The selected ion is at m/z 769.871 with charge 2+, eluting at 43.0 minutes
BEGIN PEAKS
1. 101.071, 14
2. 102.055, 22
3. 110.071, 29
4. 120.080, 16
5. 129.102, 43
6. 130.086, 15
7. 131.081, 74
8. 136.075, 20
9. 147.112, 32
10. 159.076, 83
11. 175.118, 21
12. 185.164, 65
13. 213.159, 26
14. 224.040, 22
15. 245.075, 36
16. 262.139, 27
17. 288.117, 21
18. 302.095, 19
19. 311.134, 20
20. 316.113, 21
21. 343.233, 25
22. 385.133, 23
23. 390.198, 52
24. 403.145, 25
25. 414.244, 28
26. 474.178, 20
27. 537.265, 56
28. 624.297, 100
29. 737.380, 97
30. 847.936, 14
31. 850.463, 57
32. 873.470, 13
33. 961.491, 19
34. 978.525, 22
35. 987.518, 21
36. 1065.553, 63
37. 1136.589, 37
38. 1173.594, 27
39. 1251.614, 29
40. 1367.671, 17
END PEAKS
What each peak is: y1 +K (147.112), y2 +D (262.139), y4 +GA (390.198), y5 +F (537.265), y6 +S (624.297), y7 +L (737.380), y8 +I (850.463), y9 +Q (978.525), y10 +S (1065.553), y11 +A (1136.589), y12 +D (1251.614), b2 +SA (159.076), b3 +E (288.117), b4 +D (403.145), b5 +A (474.178), y1-H2O (129.102), y1-NH3 (130.086), y9-NH3 (961.491), b4-H2O (385.133), a2 (131.081), internal ED (245.075), internal AED (316.113), immonium Q (101.071), immonium E (102.055), immonium F (120.080)
Best candidate: SAEDASQILSFGADK [99%]
Monoisotopic mass: 1537.7260 Da
Explained intensity: 73%
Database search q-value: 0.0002
Neutral mass: 1537.727 Da

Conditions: The protease used was trypsin. Instrument = Q Exactive HF.